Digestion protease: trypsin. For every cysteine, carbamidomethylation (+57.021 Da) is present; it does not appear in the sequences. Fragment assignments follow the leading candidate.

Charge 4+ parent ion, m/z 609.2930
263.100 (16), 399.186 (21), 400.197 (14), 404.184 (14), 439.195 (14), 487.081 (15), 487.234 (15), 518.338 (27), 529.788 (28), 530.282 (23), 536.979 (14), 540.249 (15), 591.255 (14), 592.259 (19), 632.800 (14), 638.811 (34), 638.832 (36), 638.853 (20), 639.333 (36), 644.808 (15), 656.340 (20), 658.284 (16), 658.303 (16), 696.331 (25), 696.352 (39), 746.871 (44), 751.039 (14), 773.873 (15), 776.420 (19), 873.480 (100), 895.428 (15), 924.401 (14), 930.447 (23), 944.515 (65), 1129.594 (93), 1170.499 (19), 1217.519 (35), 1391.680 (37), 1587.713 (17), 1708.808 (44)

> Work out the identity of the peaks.
873.480	y7
1129.594	y10
944.515	y8
746.871	y13++
1708.808	y15
696.352	y12++
1391.680	y12
639.333	y11++ 13C
638.832	y11++
529.788	y9++
518.338	y4
776.420	y6
263.100	internal DF
540.249	b4
895.428	y16-H2O++
924.401	b8-H2O
439.195	b3

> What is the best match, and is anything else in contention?
FYQTSVESTDFANAPEESRKK, 99%

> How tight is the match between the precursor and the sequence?
Using the theoretical m/z of 609.2935, one obtains an error of -0.8 ppm.

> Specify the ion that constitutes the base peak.
At m/z 873.480: y7, corresponding to the last 7 residues (PEESRKK), charge 1+.

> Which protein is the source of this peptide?
Serpin B4 (SERPINB4, P48594), residues 126 to 146.

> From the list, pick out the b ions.
b3 and b4.